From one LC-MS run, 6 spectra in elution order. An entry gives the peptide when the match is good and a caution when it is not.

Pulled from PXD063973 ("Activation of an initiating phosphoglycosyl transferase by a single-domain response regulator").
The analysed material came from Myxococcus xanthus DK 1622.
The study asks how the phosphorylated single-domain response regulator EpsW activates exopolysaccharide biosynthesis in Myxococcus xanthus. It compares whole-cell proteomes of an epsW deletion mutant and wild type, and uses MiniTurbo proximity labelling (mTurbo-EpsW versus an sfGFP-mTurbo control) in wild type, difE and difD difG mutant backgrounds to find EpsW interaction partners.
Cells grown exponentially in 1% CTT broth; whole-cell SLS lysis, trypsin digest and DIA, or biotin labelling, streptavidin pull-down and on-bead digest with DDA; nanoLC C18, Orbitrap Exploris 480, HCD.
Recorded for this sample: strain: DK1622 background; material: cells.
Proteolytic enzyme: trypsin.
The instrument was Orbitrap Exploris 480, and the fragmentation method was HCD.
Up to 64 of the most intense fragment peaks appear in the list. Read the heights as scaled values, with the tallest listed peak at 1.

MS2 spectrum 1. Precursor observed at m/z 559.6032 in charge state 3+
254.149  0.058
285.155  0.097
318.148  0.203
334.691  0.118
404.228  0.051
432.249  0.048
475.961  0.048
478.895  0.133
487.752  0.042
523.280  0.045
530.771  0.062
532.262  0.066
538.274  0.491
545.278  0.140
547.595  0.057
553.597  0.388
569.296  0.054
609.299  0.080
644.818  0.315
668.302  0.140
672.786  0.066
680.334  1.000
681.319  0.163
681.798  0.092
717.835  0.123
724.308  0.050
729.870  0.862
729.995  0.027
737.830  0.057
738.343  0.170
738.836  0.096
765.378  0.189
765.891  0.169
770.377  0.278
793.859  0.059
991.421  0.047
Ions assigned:
404.228 y_4
487.752 y_9 2+
609.299 y_11 2+
644.818 y_12 2+
680.334 y_13 2+
729.870 y_14 2+
765.378 y_15 2+
318.148 b_3
254.149 b_3-CH4SO
538.274 precursor-CH4SO 3+
553.597 precursor-H2O 3+
Rank 1: M[+15.9949]AVAANERDEAVASAR (confidence 0.90)
Share of listed intensity explained: 60%
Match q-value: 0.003
Source protein: Uncharacterized protein (MXAN_3723, Q1D615)
Location: 100-115
Observed mass: 1675.788 Da

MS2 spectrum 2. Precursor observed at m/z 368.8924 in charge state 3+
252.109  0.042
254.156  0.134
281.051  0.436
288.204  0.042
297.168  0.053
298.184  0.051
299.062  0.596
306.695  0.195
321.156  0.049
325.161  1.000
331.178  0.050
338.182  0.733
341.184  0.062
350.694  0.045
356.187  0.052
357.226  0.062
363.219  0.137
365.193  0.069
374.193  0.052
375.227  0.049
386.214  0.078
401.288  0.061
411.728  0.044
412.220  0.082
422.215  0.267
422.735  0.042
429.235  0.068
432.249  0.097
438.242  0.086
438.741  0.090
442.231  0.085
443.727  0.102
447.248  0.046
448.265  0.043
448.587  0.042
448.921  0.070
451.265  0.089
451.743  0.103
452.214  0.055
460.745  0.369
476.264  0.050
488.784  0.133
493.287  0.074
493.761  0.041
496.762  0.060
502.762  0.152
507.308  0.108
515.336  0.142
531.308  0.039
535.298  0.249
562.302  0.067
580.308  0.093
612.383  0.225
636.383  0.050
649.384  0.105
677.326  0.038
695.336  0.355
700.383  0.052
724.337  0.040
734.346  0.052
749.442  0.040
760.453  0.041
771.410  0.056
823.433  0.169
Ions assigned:
288.204 y_2
401.288 y_3
515.336 y_4
612.383 y_5
306.695 y_5 2+
749.442 y_6
375.227 y_6 2+
432.249 y_7 2+
488.784 y_8 2+
493.287 b_4
298.184 y_5-NH3 2+
476.264 b_4-NH3
363.219 precursor-NH3 3+
Rank 1: KLNHPNLLR (confidence 0.99)
Share of listed intensity explained: 16%
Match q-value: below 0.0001
Source protein: Protein kinase domain protein (MXAN_2077, Q1DAL7)
Location: 109-117
Observed mass: 1103.655 Da

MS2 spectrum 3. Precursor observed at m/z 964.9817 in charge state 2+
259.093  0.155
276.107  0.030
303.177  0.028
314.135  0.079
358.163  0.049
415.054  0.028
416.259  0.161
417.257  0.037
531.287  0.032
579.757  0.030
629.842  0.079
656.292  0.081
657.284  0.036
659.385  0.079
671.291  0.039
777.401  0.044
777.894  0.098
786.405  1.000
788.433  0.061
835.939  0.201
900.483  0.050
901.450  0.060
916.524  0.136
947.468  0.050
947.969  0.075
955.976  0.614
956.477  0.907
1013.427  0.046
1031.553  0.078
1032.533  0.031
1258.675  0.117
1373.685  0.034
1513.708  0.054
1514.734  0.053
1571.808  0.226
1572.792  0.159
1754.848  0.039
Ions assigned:
303.177 y_2
416.259 y_3
531.287 y_4
659.385 y_5
788.433 y_6
916.524 y_7
1031.553 y_8
1258.675 y_10
629.842 y_10 2+
1373.685 y_11
1571.808 y_13
786.405 y_13 2+
835.939 y_14 2+
259.093 b_2
358.163 b_3
671.291 b_6
1013.427 b_9
1513.708 b_13
1754.848 b_15
777.401 y_13-H2O 2+
777.894 y_13-NH3 2+
955.976 precursor-H2O 2+
956.477 precursor-NH3 2+
314.135 internal PTD
656.292 internal PTDNLD
Rank 1: EEVPTDNLDKEKDIQR (confidence 0.99)
Share of listed intensity explained: 87%
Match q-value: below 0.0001
Source protein: Elongation factor Ts (tsf, Q1D1I0)
Location: 112-127
Observed mass: 1927.949 Da

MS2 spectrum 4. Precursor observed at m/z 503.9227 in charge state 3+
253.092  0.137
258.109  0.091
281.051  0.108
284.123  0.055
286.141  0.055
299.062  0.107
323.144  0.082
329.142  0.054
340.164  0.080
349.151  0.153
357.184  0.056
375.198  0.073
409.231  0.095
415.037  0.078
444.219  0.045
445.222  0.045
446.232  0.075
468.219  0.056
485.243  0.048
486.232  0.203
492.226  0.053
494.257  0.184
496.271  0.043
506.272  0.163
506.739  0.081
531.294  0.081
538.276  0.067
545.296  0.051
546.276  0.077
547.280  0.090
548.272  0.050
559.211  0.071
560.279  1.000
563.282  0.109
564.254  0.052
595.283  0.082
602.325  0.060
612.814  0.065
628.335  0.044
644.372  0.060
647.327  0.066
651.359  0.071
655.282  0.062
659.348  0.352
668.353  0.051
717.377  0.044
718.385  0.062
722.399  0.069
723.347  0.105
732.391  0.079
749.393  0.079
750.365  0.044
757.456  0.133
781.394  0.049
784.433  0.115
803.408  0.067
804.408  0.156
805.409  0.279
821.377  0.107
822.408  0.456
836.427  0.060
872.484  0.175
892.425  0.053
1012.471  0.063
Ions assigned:
1012.471 y_9
506.739 y_9 2+
563.282 y_10 2+
612.814 y_11 2+
286.141 b_3
Rank 1: ADVVIADDHDIQAK (confidence 0.60)
Observed mass: 1508.746 Da

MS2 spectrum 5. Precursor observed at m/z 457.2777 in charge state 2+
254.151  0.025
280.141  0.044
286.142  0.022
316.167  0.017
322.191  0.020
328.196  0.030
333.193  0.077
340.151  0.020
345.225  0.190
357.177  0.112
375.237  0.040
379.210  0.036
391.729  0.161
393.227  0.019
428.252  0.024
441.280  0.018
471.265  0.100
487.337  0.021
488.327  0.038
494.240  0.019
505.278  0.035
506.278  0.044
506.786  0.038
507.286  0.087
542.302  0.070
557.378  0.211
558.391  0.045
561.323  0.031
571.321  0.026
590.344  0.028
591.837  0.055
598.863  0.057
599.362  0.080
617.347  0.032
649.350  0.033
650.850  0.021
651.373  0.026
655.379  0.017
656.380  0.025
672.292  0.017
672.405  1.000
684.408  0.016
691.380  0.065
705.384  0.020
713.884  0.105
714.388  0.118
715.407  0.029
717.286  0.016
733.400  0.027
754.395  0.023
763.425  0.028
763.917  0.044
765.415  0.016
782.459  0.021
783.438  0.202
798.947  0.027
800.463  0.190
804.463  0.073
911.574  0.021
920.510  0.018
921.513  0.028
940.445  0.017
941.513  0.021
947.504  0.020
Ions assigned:
345.225 y_3
557.378 y_5
672.405 y_6
800.463 y_7
357.177 b_3
328.196 y_3-NH3
441.280 y_4-NH3
655.379 y_6-NH3
782.459 y_7-H2O
783.438 y_7-NH3
391.729 y_7-H2O 2+
340.151 b_3-NH3
Rank 1: LQDVLGLR (confidence 0.99)
Share of listed intensity explained: 52%
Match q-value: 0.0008
Source protein: Type III secretion apparatus lipoprotein, YscJ/HrcJ family (MXAN_2439, Q1D9L4)
Location: 210-217
Observed mass: 912.541 Da

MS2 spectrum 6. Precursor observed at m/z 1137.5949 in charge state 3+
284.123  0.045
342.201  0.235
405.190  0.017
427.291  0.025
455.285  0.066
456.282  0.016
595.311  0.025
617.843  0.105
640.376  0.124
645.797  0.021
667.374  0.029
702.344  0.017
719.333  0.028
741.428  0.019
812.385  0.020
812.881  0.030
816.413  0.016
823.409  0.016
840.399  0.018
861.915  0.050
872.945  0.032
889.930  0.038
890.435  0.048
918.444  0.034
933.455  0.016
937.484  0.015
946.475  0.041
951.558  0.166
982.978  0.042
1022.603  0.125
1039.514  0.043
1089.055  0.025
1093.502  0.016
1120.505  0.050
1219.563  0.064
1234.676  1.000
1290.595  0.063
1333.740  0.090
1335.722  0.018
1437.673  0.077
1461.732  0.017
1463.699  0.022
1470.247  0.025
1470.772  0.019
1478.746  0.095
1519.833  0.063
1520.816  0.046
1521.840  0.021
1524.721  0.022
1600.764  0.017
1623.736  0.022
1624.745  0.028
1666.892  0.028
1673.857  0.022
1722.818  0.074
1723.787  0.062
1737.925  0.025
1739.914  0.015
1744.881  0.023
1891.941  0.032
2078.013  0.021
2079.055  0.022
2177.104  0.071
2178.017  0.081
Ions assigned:
640.376 y_6
741.428 y_7
951.558 y_9
1022.603 y_10
1234.676 y_12
617.843 y_12 2+
1333.740 y_13
667.374 y_13 2+
1519.833 y_14
1666.892 y_15
1737.925 y_16
1478.746 y_27 2+
342.201 b_3
455.285 b_4
1673.857 b_15
1744.881 b_16
872.945 b_16 2+
1891.941 b_17
946.475 b_17 2+
2078.013 b_18
1039.514 b_18 2+
2177.104 b_19
1089.055 b_19 2+
1470.247 y_27-NH3 2+
937.484 b_17-H2O 2+
427.291 a_4
284.123 internal PDA
405.190 internal AFW
595.311 internal PDAPLT
Rank 1: LVEIPTPDETHDNIVAFWVPDAPLTPGTPLR (confidence 0.90)
Share of listed intensity explained: 69%
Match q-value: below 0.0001
Source protein: Periplasmic glucans biosynthesis protein MdoG (mdoG, Q1D9R8)
Location: 375-405
Observed mass: 3409.763 Da